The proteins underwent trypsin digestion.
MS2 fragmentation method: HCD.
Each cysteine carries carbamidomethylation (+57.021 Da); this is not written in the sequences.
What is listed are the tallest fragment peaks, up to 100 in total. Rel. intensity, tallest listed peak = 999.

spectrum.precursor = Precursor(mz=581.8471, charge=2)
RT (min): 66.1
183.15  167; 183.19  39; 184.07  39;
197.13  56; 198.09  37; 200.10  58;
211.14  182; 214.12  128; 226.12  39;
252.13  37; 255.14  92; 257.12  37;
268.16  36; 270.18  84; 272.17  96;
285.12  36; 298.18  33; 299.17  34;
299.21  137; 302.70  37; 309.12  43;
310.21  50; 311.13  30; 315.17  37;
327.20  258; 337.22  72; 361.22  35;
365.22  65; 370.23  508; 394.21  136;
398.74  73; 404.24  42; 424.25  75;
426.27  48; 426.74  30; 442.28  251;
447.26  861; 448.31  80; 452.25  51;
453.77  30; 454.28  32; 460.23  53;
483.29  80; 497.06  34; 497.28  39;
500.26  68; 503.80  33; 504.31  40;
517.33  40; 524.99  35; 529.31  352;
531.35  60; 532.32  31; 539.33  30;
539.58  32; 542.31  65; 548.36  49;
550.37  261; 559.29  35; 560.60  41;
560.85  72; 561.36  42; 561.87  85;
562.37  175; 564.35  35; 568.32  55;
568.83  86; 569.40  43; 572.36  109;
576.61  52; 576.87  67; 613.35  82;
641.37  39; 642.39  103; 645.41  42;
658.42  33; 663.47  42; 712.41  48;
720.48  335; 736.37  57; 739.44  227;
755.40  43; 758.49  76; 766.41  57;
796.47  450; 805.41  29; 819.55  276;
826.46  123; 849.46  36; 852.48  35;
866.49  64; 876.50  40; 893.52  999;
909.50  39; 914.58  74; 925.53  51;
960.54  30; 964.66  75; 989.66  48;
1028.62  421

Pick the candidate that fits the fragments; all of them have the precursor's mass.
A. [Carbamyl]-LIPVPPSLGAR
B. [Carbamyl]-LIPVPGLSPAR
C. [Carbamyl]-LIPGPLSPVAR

Best fit: C

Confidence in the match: 99%
Peak labels:
PGP internal 252.13
IPG internal 268.16
b2 270.18
PLS internal 298.18
y7-H2O++ 361.22
IPGP internal 365.22
y7++ 370.23
y8++ 398.74
b4 424.25
y4 442.28
y9++ 447.26
PGPLS internal 452.25
y10++ 503.80
y10++ isotope 504.31
y5 529.31
y6 642.39
y7 739.44
y8 796.47
y9-NH3 876.50
y9 893.52